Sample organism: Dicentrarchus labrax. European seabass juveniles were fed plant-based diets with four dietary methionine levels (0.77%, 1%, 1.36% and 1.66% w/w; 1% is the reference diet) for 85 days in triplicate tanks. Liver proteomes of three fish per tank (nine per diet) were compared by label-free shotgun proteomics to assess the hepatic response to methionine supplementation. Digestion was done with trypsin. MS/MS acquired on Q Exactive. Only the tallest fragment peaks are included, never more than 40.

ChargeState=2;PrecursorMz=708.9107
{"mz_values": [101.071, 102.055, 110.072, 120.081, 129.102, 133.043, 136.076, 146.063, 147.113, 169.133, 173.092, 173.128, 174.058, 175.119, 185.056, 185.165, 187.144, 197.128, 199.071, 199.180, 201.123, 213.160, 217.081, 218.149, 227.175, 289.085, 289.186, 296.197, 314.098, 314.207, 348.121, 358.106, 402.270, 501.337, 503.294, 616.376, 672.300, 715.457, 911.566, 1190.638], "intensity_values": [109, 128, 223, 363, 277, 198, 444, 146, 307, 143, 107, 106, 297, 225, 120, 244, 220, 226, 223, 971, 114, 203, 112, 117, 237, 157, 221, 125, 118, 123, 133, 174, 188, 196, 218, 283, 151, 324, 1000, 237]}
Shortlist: {"LLSDC[+57.0215]LTIVIAAK": "99%"}
PTMs: carbamidomethylation on C5 | Elemental formula: C63H113N15O19S | Error: +0.7 ppm | Explained intensity: 35% | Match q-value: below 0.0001 | Source protein: Hemoglobin beta embryonic-2 (LOC127373149, A0A1L6V011) | Location: 106-118 | Organism: Dicentrarchus labrax | Measured neutral mass: 1415.807 Da | Residues whose order the peaks leave open: D4-I8
Annotation:
129.102 → y1-H2O
133.043 → immonium C(cam)
147.113 → y1
199.180 → a2
201.123 → y2-NH3
218.149 → y2
227.175 → b2
289.186 → y3
296.197 → b3-H2O
314.207 → b3
402.270 → y4
501.337 → y5
1190.638 → y11